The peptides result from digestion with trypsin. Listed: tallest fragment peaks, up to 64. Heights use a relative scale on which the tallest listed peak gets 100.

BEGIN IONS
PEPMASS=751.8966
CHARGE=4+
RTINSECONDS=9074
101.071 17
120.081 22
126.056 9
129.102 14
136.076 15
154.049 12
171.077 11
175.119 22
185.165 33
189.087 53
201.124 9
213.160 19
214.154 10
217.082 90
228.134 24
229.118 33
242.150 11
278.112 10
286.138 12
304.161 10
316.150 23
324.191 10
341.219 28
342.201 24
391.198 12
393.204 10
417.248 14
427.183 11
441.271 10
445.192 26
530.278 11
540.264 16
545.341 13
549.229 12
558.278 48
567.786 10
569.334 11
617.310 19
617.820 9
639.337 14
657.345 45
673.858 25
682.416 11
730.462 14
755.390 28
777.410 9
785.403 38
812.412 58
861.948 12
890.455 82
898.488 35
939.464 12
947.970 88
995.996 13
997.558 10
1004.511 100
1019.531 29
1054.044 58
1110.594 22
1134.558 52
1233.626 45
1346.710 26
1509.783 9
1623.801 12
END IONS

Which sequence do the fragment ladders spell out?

Charge 4+ and m/z 751.8966 put the neutral mass of the precursor at 3003.557 Da.

y series | from C-terminus | start H2O + H+ (19.018):
y1 175.119: +156.101 = R
y2 304.161: +129.042 = E
y3 417.248: +113.087 = L/I
y4 545.341: +128.093 = K
y5 730.462: +185.121 = K(+57.02)
y7 1019.531: +289.069 = a mass that would fit C(+57.02) + E
y8 1134.558: +115.027 = D
y9 1233.626: +99.068 = V
y10 1346.710: +113.084 = L/I
y11 1509.783: +163.073 = Y
The whole peptide (MH+) lies 1494.78 above the last y ion, matching unidentified residues

b series from the N-terminal end, starting value H+ (1.007):
b2 217.082: +216.075 = a mass that would fit D + T, or E + S
b3 316.150: +99.068 = V
b4 445.192: +129.042 = E
b5 558.278: +113.086 = L/I
b6 657.345: +99.067 = V
b7 785.403: +128.058 = Q
b8 898.488: +113.085 = L/I
b9 997.558: +99.070 = V

Across the two ladders, b 997.558 to the complement of y 1509.783: 498.23 = unidentified residues

These singly charged ions give only part of the sequence: {216.075}VELVQLV{498.23}YLVD{289.069}K[Carbamidomethyl]KLER. Any L could be I.

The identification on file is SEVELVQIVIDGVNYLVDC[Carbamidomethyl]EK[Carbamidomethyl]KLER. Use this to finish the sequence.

216.075 = SE (calculated 216.075)
498.23 = IDGVN (calculated 498.244)
289.069 = C[Carbamidomethyl]E (calculated 289.073)
Calculated mass 3003.559 Da; observed 3003.557 Da.

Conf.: 85%
Peak identities: y1+ (175.119), y2+ (304.161), y3+ (417.248), y4+ (545.341), y5+ (730.462), y7+ (1019.531), y8+ (1134.558), y8++ (567.786), y9+ (1233.626), y9++ (617.310), y10+ (1346.710), y10++ (673.858), y11+ (1509.783), y11++ (755.390), y12++ (812.412), y13++ (861.948), y14++ (890.455), y15++ (947.970), y16++ (1004.511), y17++ (1054.044), y18++ (1110.594), b2+ (217.082), b3+ (316.150), b4+ (445.192), b5+ (558.278), b6+ (657.345), b7+ (785.403), b8+ (898.488), b9+ (997.558), y15-NH3++ (939.464), y16-NH3++ (995.996), b4-H2O+ (427.183), b5-H2O+ (540.264), b6-H2O+ (639.337), a2+ (189.087), a5+ (530.278), internal LV-CO (185.165), internal EV-CO (201.124), internal LV (213.160), internal QI-CO (214.154), internal VQ (228.134), internal EV (229.118), internal QI (242.150), internal NY (278.112), internal IDG (286.138), internal VEL-H2O (324.191), internal LVQ (341.219), internal VEL (342.201), internal NYL (391.198), internal VELV (441.271), Imm-Q (101.071), Imm-Y (136.076)